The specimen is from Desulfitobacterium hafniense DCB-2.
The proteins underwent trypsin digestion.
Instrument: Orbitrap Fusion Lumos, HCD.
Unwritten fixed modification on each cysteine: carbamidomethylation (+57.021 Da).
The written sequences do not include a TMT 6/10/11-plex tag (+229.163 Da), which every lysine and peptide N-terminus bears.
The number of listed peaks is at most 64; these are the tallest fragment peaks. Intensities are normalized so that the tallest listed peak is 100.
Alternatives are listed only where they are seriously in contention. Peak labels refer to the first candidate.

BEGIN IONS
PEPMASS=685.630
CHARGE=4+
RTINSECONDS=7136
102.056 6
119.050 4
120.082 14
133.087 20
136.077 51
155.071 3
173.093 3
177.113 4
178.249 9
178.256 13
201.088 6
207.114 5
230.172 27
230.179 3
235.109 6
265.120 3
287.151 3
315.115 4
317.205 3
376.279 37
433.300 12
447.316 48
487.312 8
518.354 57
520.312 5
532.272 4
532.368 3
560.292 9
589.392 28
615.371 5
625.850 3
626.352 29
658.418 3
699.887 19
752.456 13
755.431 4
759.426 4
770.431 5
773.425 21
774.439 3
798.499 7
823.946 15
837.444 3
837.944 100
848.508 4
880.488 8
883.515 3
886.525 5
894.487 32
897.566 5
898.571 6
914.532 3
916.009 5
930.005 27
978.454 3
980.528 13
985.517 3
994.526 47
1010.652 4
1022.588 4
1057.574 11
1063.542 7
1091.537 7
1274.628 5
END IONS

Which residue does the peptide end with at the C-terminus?
Lysine, K.

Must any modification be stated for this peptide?
None.

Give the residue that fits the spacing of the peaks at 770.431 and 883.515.
The residue mass of leucine or isoleucine (L/I) is 113.084, which matches the gap of 113.084.

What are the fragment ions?
102.06 -> E immonium, 120.08 -> F immonium, 136.08 -> Y immonium, 173.09 -> internal AE-CO, 201.09 -> internal AE, 207.11 -> internal YA-CO, 230.17 -> cleaved tag, 235.11 -> internal YA, 317.21 -> b1, 376.28 -> y1, 447.32 -> y2, 518.35 -> y3, 520.31 -> b8++, 560.29 -> b4, 589.39 -> y4, 626.35 -> b10++, 699.89 -> b11++, 752.46 -> y5, 770.43 -> b6, 773.43 -> b12++, 837.94 -> b13++, 883.52 -> b7, 894.49 -> b14++, 930.01 -> b15++, 985.52 -> b16-H2O++, 994.53 -> b16++, 1022.59 -> b8-NH3

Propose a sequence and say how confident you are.
1. SGGEPLIRPDFFELAEYAAAK, 99%